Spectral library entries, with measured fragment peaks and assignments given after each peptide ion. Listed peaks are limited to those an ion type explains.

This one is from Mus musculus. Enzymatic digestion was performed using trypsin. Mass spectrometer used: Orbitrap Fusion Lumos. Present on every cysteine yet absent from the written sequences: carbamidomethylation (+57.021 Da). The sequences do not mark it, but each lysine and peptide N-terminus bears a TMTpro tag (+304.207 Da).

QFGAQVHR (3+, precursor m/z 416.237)
110.071:32 <imm(H)>
120.081:90 <imm(F)>
156.592:6 <y2(2+)>
158.092:8 <y1-NH3>
175.119:44 <y1>
237.134:7 <int VH>
261.642:4 <y4-NH3(2+)>
295.151:14 <y2-NH3>
305.214:34 <tag ion>
312.178:19 <y2>
394.219:4 <y3-NH3>
405.278:20 <a1>
411.246:23 <y3>
433.273:100 <b1>
521.294:7 <y4-H2O>
522.278:16 <y4-NH3>
539.304:18 <y4>
552.346:5 <a2>
580.341:10 <b2>
610.341:12 <y5>
620.336:5 <b3-NH3>
637.362:27 <b3>
650.336:6 <y6-NH3>
667.363:19 <y6>
680.404:4 <a4>
708.399:5 <b4>
814.430:5 <y7>
Est. probability: 99%

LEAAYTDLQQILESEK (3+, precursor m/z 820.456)
136.075:35 <imm(Y)>
201.123:7 <int DL-CO>
229.118:7 <int DL>
242.149:10 <int LQ>
257.124:9 <int QQ>
305.214:20 <tag ion>
418.298:16 <b1>
451.319:55 <y1>
547.340:17 <b2>
580.361:15 <y2>
618.377:32 <b3>
667.394:34 <y3>
689.414:100 <b4>
796.436:26 <y4>
852.477:48 <b5>
909.519:27 <y5>
935.515:13 <b6-H2O>
953.525:20 <b6>
1022.602:7 <y6>
1050.542:14 <b7-H2O>
1068.551:85 <b7>
1181.635:21 <b8>
1309.692:10 <b9>
1437.751:9 <b10>
Est. probability: 99%

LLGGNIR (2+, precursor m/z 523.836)
158.092:9 <y1-NH3>
175.119:41 <y1>
305.214:20 <tag ion>
385.219:7 <y3-NH3>
390.303:11 <a1>
418.298:27 <b1>
516.288:8 <y5>
531.382:12 <b2>
588.404:7 <b3>
629.372:14 <y6>
645.425:17 <b4>
759.467:24 <b5>
1046.664:100 <prec>
Est. probability: 85%
Not ruled out: ILGGNLR 15%

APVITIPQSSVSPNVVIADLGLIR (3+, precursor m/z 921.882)
175.118:24 <y1>
197.128:16 <int PV>
212.103:14 <int PN>
226.118:42 <int PQ>
305.214:32 <tag ion>
311.171:13 <int PNV>
313.150:17 <int PQS>
348.256:12 <a1>
376.251:100 <b1>
401.287:16 <y3>
571.392:48 <y5>
572.372:62 <b3>
685.456:50 <b4>
757.454:12 <y7>
768.492:56 <b5-H2O>
786.503:57 <b5>
870.539:19 <y8>
881.577:28 <b6-H2O>
899.586:29 <b6>
969.608:30 <y9>
1279.770:75 <y12>
1366.803:87 <y13>
1465.869:18 <y14>
1552.902:12 <y15>
1639.936:17 <y16>
1865.043:27 <y18>
Est. probability: 99%